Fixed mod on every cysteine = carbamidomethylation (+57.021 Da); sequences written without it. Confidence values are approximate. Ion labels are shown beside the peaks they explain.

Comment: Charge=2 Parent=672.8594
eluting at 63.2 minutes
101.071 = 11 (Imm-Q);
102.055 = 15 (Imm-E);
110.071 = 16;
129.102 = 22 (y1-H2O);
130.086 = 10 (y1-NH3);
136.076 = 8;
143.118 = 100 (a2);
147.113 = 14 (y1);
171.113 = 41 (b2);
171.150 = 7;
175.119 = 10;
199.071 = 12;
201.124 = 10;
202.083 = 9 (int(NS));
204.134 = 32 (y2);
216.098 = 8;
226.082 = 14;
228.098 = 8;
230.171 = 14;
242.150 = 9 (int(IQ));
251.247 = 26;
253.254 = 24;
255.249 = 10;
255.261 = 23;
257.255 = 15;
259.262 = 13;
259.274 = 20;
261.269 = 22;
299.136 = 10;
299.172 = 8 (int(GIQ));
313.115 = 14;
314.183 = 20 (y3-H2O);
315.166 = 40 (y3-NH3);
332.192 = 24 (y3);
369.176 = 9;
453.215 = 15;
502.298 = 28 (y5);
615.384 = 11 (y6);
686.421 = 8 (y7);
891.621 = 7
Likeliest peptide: AVENSGTAIGIQGK
Confidence in the match: firm, 99%
Modifications: none
Chemical formula: C56H97N17O21
Calculated monoisotopic mass: 1343.7045 Da
Bond coverage: 7 of 13
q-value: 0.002
Source protein: Proteasome subunit alpha type (MGAL_10B021000, A0A8B6CYK1)
Taxon: Mytilus galloprovincialis
Measured neutral mass: 1343.704 Da
Stretches of unproven order: A1-V2, E3-T7, G10-I11

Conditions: The sample was sourced from Mytilus galloprovincialis. Peptides were generated by digestion with trypsin. Instrument of acquisition: LTQ Orbitrap Elite.